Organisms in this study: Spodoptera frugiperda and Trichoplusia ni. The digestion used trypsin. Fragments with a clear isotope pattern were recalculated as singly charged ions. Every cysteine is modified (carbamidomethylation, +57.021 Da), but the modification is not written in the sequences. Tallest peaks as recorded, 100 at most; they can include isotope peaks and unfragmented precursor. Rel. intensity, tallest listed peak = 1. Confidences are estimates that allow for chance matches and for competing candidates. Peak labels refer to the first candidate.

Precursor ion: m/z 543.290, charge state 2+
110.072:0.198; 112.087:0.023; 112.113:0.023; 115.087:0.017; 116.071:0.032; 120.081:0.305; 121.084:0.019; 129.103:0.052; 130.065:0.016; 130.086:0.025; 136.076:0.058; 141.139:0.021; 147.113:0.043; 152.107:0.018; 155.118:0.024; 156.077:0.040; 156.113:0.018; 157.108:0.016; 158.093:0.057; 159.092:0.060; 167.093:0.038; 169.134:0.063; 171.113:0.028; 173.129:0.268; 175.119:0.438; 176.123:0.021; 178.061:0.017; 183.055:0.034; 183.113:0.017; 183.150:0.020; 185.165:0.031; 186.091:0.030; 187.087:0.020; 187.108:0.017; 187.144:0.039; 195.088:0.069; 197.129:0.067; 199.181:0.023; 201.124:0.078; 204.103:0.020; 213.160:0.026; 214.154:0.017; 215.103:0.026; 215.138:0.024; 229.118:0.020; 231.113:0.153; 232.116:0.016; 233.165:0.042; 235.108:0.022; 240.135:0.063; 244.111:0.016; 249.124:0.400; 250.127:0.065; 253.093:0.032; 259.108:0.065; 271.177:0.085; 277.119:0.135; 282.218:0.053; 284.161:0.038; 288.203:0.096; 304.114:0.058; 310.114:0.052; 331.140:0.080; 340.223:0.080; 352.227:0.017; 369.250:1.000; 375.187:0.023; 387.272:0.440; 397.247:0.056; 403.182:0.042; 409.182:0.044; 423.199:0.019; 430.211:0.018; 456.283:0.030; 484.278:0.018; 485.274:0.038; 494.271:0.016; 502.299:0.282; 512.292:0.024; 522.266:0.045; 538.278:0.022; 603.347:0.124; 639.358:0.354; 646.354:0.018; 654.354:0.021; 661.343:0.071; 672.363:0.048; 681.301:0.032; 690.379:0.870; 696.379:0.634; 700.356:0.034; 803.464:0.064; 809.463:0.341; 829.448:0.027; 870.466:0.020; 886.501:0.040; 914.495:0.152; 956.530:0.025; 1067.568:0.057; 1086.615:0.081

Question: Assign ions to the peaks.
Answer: 175.12 y1 +R, 288.20 y2 +L, 387.27 y3 +V, 502.30 y4 +D, 639.36 y5 +H, 696.38 y6 +G, 809.46 y7 +L, 956.53 y8 +F, 277.12 b2 +EF, 157.11 y1-H2O, 158.09 y1-NH3, 271.18 y2-NH3, 485.27 y4-NH3, 259.11 b2-H2O, 681.30 b6-H2O, 249.12 a2, 167.09 int GH-CO, 171.11 int LG, 185.17 int VL-CO, 187.11 int DV-CO, 195.09 int GH, 213.16 int VL, 215.10 int DV, 253.09 int HD, 310.11 int GHD, 409.18 int GHDV, 423.20 int LGHD, 110.07 imm(H), 112.09 imm(R-NH3), 120.08 imm(F), 121.08 imm(F) M+1, 176.12 y1 M+1, 250.13 a2 M+1

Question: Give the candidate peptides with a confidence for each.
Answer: EFLGHDVLR (0.99)

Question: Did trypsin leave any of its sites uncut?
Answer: Missed sites: 0.